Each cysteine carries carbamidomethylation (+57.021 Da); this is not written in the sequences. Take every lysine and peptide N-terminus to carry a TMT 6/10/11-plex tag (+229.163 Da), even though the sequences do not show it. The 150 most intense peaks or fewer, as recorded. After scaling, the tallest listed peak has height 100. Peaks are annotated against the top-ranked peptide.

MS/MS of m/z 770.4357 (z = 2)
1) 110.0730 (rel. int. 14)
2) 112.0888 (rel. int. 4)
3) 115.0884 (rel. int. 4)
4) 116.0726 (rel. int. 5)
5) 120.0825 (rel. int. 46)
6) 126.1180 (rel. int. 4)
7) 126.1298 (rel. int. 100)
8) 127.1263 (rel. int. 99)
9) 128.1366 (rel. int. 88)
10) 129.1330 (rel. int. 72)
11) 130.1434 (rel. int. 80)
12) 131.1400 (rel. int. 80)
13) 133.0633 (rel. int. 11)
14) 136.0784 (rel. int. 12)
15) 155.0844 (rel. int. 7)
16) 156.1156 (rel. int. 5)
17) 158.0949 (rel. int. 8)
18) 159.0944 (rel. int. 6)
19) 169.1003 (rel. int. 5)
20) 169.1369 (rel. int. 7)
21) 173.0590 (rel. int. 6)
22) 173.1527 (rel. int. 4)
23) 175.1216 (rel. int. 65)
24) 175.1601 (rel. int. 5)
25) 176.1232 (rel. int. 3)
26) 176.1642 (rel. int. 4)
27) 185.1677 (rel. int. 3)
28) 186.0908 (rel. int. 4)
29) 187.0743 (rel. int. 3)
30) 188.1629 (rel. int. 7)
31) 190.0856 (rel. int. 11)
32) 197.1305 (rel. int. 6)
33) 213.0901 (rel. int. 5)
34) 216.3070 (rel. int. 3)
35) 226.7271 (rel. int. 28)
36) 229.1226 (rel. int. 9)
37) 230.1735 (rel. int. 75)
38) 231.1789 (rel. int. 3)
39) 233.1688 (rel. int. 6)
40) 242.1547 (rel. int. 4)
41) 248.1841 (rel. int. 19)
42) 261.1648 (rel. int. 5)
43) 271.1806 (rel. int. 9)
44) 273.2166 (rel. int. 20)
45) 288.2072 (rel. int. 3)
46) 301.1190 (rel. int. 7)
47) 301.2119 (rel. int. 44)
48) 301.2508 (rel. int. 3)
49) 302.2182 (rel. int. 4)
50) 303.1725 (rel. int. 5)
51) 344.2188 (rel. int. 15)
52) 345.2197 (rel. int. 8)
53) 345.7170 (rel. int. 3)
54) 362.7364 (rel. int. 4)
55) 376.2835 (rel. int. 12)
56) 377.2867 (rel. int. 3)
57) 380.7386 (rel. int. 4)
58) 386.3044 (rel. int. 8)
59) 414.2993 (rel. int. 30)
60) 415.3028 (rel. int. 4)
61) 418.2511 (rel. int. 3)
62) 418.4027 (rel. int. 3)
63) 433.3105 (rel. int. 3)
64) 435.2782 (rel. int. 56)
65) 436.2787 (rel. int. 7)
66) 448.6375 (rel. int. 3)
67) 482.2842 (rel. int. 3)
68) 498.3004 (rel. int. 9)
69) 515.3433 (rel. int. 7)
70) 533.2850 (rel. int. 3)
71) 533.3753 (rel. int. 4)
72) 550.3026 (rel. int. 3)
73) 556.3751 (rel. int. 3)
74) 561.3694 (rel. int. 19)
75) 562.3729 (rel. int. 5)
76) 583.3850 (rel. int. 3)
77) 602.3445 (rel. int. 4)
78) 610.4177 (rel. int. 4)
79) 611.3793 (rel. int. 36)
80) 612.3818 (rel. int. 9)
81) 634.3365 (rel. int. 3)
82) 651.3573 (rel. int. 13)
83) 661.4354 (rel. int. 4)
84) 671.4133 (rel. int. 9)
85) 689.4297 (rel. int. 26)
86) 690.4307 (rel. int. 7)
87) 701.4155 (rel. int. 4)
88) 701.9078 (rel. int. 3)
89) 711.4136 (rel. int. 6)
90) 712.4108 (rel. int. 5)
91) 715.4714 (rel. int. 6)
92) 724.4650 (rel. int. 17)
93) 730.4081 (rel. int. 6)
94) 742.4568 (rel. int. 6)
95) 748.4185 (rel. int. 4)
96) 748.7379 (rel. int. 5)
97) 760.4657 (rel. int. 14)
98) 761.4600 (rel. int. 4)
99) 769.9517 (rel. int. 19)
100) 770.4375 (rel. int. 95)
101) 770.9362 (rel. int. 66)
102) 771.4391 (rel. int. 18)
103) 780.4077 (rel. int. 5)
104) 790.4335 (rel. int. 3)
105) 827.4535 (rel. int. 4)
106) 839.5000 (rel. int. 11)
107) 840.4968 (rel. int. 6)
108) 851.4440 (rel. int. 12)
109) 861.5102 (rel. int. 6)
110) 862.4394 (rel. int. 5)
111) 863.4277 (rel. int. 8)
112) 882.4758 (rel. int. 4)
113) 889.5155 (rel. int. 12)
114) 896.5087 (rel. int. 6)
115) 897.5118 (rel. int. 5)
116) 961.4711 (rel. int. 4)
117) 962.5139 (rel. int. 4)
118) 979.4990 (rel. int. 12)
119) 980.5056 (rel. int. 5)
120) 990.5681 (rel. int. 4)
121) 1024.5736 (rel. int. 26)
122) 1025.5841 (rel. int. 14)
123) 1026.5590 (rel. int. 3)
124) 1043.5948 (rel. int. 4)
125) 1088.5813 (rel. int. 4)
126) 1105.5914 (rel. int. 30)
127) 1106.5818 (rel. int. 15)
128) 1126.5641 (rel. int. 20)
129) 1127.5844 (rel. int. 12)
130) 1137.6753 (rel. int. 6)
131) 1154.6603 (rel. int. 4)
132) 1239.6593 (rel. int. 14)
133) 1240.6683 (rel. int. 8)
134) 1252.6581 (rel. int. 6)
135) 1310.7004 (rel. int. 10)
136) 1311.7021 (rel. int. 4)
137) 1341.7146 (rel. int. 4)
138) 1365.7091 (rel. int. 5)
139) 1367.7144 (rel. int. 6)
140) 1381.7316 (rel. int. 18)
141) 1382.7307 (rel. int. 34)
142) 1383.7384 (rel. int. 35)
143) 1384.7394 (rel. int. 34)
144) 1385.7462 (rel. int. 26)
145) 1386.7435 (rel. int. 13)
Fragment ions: 175.1216 is y1, 288.2072 is y2, 435.2782 is y3, 550.3026 is y4, 651.3573 is y5, 780.4077 is y6, 851.4440 is y7, 979.4990 is y8, 1126.5641 is y9, 1239.6593 is y10, 301.2119 is b1, 414.2993 is b2, 561.3694 is b3, 689.4297 is b4, 760.4657 is b5, 889.5155 is b6, 990.5681 is b7, 1105.5914 is b8, 1252.6581 is b9, 158.0949 is y1-NH3, 271.1806 is y2-NH3, 418.2511 is y3-NH3, 533.2850 is y4-NH3, 634.3365 is y5-NH3, 671.4133 is b4-H2O, 742.4568 is b5-H2O, 1088.5813 is b8-NH3, 273.2166 is a1, 386.3044 is a2, 533.3753 is a3, 661.4354 is a4, 861.5102 is a6, 770.4375 is parent(2+), 233.1688 is int. LF-CO, 261.1648 is int. LF, 112.0888 is immonium R-NH3, 120.0825 is immonium F, 230.1735 is intact tag, 126.1180 is reporter, 126.1298 is reporter, 127.1263 is reporter, 128.1366 is reporter, 129.1330 is reporter, 130.1434 is reporter, 131.1400 is reporter, 176.1232 is y1 M+1, 231.1789 is intact tag M+1, 302.2182 is b1 M+1, 415.3028 is b2 M+1, 436.2787 is y3 M+1, 562.3729 is b3 M+1, 690.4307 is b4 M+1, 761.4600 is b5 M+1, 770.9362 is parent(2+) M+1, 771.4391 is parent(2+) M+2, 980.5056 is y8 M+1, 1106.5818 is b8 M+1, 1127.5844 is y9 M+1, 1240.6683 is y10 M+1
Candidate: ALFQAETDFLR
Probability: 0.99
Alternatives: none close
Molecular formula: C68[13C]4H111N16[15N]O20; Calculated mass: 1538.8296 Da; Precursor error: +17.7 ppm; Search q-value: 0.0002; Measured neutral mass: 1538.857 Da; Order taken from the database: none

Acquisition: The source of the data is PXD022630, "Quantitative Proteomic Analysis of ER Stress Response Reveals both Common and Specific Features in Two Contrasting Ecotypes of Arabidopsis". The sample under study is from Arabidopsis thaliana. Whole 9-day-old seedlings treated 12 h with 5 µg/mL tunicamycin or untreated; urea lysis, TCA precipitation, trypsin digestion, TMT labelling, high-pH reverse-phase fractionation, nanoLC-MS/MS on Q Exactive Plus. Conditions of this sample: material: whole seedlings. The protease here was trypsin. Fragmentation type: HCD.